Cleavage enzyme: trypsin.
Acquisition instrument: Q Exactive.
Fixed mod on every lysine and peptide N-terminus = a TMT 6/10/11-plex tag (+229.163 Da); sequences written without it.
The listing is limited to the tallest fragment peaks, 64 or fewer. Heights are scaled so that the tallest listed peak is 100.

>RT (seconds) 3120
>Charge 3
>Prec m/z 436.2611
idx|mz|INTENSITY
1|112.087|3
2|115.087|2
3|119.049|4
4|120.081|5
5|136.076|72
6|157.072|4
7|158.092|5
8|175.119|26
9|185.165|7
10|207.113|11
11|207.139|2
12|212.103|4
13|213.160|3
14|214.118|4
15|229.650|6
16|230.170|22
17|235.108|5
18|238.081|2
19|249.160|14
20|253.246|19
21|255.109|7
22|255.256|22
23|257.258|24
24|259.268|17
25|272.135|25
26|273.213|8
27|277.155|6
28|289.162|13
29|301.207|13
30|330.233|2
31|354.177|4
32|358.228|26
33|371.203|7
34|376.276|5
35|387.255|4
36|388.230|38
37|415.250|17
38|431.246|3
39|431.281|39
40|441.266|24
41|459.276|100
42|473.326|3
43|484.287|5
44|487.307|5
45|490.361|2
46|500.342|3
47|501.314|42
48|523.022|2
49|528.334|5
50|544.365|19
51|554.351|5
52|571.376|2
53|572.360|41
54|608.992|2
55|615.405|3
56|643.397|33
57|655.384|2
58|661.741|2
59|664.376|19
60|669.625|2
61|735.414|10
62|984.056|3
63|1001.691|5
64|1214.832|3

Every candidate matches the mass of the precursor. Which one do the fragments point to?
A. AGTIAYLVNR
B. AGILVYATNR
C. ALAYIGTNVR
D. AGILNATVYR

Answer: A, AGTIAYLVNR. Matches (b and y ions) = 11 for A, 4 for B, 3 for C and 3 for D.

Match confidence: 99%
Fragment ions:
mz,ion
112.087,Imm-R-NH3
136.076,Imm-Y
158.092,y1-NH3
175.119,y1
185.165,internal-LV-CO
207.113,internal-AY-CO
213.160,internal-LV
214.118,internal-VN
230.170,intact tag
235.108,internal-AY
249.160,internal-YL-CO
272.135,y2-NH3
273.213,a1
277.155,internal-YL
289.162,y2
301.207,b1
330.233,a2
358.228,b2
371.203,y3-NH3
388.230,y3
431.281,a3
441.266,b3-H2O
459.276,b3
484.287,y4-NH3
501.314,y4
544.365,a4
554.351,b4-H2O
572.360,b4
615.405,a5
643.397,b5
664.376,y5
735.414,y6